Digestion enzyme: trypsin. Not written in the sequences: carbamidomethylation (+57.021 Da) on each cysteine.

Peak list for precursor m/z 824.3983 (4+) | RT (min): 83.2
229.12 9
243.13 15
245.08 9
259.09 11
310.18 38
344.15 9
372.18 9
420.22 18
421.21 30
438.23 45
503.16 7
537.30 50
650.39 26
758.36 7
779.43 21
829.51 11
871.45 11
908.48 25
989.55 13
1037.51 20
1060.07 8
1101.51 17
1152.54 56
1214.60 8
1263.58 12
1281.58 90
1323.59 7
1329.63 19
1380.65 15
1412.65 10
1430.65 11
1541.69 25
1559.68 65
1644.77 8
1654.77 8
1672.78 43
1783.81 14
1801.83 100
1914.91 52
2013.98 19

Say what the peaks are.
310.18 [y2 +YK] | 438.23 [y3 +Q] | 537.30 [y4 +V] | 650.39 [y5 +L] | 779.43 [y6 +E] | 908.48 [y7 +E] | 1037.51 [y8 +E] | 1152.54 [y9 +D] | 1281.58 [y10 +E] | 1380.65 [y11 +V] | 372.18 [b3 +NKE] | 758.36 [b6 +KEE] | 871.45 [b7 +L] | 1101.51 [b9 +DD] | 1214.60 [b10 +L] | 1329.63 [b11 +D] | 1430.65 [b12 +T] | 1672.78 [b14 +EL] | 1801.83 [b15 +E] | 1914.91 [b16 +L] | 2013.98 [b17 +V] | 420.22 [y3-H2O] | 421.21 [y3-NH3] | 1263.58 [y10-H2O] | 1412.65 [b12-H2O] | 1541.69 [b13-H2O] | 1654.77 [b14-H2O] | 1783.81 [b15-H2O] | 229.12 [internal LD] | 243.13 [internal EL] | 245.08 [internal ED] | 259.09 [internal EE] | 344.15 [internal LDD] | 503.16 [internal EDEE]

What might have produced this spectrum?
NKEKEELDDLDTELELVEDEEELVQYK
Certainty: secure, 99%

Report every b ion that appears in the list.
b3, b6, b7, b9, b10, b11, b12, b14, b15, b16 and b17.

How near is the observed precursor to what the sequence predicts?
Against the calculated m/z of 824.3963, the error is +2.4 ppm.